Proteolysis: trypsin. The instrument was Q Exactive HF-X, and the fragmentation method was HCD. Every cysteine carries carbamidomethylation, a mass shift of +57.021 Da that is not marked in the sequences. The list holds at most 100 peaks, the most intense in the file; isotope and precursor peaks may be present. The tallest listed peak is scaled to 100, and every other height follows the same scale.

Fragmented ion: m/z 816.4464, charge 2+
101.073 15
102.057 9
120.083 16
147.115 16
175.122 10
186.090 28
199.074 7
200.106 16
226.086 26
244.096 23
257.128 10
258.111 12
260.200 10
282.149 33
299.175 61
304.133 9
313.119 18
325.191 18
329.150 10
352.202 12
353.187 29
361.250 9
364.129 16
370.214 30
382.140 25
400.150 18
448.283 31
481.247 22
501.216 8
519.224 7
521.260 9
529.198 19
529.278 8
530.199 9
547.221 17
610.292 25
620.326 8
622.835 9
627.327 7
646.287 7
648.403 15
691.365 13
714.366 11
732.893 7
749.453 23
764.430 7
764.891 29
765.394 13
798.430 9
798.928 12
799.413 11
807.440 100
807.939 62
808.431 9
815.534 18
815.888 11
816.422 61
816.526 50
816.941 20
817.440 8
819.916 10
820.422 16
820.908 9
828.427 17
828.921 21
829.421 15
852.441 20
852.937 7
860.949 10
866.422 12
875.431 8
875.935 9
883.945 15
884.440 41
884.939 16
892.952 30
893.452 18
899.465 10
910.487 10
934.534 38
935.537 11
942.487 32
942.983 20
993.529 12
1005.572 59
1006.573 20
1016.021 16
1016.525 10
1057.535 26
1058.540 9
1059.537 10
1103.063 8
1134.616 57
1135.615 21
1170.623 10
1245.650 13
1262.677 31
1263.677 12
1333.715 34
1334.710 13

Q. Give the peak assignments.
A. 147.115 [y1 +K], 260.200 [y2 +L], 361.250 [y3 +T], 448.283 [y4 +S], 648.403 [y6 +SI], 749.453 [y7 +T], 934.534 [y9 +NA], 1005.572 [y10 +A], 1134.616 [y11 +E], 1262.677 [y12 +Q], 1333.715 [y13 +A], 186.090 [b2 +QG], 299.175 [b3 +L], 370.214 [b4 +A], 1245.650 [y12-NH3], 622.835 [y12-H2O 2+], 282.149 [b3-NH3], 352.202 [b4-H2O], 353.187 [b4-NH3], 481.247 [b5-NH3], 610.292 [b6-NH3], 101.073 [a1], 807.440 [parent-H2O 2+], 200.106 [internal AQ], 257.128 [internal ANA], 258.111 [internal QE], 329.150 [internal AQE], 102.057 [imm. E], 807.939 [parent-H2O 2+ iso1], 935.537 [y9 iso1], 1006.573 [y10 iso1], 1135.615 [y11 iso1], 1263.677 [y12 iso1], 1334.710 [y13 iso1]

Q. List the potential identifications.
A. QGLAQEANATSISTLK
Confidence in the match: 99%

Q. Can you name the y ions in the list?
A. y1, y2, y3, y4, y6, y7, y9, y10, y11, y12 and y13.

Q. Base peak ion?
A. That peak, m/z 807.440, is parent-H2O 2+: the whole peptide after loss of water.

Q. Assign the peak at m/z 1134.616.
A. m/z 1134.616, ion y11, the last 11 residues (EANATSISTLK), charge 1+.